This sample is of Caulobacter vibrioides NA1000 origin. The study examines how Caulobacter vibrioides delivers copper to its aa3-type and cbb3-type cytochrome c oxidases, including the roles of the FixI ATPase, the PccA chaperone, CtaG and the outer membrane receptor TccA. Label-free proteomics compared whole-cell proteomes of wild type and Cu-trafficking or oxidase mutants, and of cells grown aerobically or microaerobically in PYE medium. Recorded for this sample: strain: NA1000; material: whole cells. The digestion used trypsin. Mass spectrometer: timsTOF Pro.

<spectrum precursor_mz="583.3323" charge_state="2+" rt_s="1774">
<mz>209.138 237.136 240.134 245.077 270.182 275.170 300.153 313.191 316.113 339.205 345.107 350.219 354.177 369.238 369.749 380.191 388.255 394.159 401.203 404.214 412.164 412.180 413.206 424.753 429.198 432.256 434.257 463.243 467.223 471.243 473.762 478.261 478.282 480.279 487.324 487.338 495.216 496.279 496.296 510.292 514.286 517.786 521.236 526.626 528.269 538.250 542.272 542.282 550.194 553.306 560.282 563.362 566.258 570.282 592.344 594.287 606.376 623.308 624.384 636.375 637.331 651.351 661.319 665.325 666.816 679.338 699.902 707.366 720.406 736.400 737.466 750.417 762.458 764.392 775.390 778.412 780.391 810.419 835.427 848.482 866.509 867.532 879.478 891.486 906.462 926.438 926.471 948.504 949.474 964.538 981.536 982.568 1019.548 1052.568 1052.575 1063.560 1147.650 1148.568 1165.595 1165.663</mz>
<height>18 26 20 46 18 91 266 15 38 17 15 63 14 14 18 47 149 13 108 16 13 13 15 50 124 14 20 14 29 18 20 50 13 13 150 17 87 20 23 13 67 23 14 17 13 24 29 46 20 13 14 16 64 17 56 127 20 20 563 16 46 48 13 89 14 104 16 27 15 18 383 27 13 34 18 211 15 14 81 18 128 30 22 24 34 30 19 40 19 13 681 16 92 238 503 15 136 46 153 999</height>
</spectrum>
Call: LADELHVIGAK
Assignment confidence: secure
Chemical formula: C52H88N14O16 | Calculated monoisotopic mass: 1164.6503 Da | Error: -0.2 ppm | Species: Caulobacter vibrioides | Order not fixed by the main ion series: none
Fragment annotation: HV-CO internal (209.14) | HV internal (237.14) | DE internal (245.08) | VIG internal (270.18) | y3 (275.17) | b3 (300.15) | ADE internal (316.11) | LHV internal (350.22) | y7(2+) (369.24) | ELH internal (380.19) | y4 (388.26) | a4 (401.20) | y8-H2O(2+) (424.75) | b4 (429.20) | y5 (487.32) | DELH internal (495.22) | a5 (514.29) | y10-H2O(2+) (517.79) | b5 (542.28) | y6 (624.38) | b6 (679.34) | y7 (737.47) | a7 (750.42) | b7 (778.41) | y8 (866.51) | b8 (891.49) | b9 (948.50) | y9 (981.54) | b10 (1019.55) | y10 (1052.58) | prec (1165.66)